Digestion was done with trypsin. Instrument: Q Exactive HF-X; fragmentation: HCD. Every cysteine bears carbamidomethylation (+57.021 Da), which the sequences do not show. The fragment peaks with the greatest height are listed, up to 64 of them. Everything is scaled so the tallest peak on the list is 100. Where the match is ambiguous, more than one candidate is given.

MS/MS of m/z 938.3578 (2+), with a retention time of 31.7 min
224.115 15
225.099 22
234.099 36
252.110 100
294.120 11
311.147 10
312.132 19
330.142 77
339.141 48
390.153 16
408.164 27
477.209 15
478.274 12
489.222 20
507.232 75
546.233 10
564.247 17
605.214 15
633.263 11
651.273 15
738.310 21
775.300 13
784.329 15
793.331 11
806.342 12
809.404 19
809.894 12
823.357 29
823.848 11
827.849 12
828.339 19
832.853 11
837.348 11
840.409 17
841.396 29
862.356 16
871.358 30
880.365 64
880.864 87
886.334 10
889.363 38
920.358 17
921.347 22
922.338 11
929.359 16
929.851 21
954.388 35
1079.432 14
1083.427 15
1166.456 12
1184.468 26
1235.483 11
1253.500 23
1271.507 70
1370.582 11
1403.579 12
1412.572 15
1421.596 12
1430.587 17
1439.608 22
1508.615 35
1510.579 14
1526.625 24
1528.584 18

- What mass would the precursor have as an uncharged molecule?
  Subtract 1.00728 from the m/z and multiply the result by 2: 1874.701 Da.

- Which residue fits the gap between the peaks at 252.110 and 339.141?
  It works out to 87.031, which fits serine (S) (residue mass 87.032).

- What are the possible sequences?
  GGHSS(+79.97)VSTESESSSFHSS
Confidence in the match: 95%

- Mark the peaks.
    252.110 b3
  330.142 y3
  507.232 b6-H3PO4
  1271.507 y12
  339.141 b4
  889.363 p-H3PO4^2
  234.099 b3-H2O
  954.388 y9
  408.164 b5-H3PO4
  1184.468 y11
  1526.625 y15-H3PO4
  1253.500 y12-H2O
  225.099 internal HS
  1439.608 y14-H3PO4
  738.310 y7
  929.851 p-NH3^2
  312.132 y3-H2O
  1528.584 b15-H2O
  564.247 y5
  929.359 p-H2O^2
  651.273 y6
  224.115 a3
  477.209 y4
  605.214 b6
  1083.427 y10
  1166.456 y11-H2O
  922.338 b9
  793.331 b16-H3PO4^2
  633.263 y6-H2O
  1370.582 y13
  311.147 a4
  546.233 y5-H2O

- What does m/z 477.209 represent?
  m/z 477.209 is assigned as y4, that is, the last 4 residues (FHSS), charge 1+.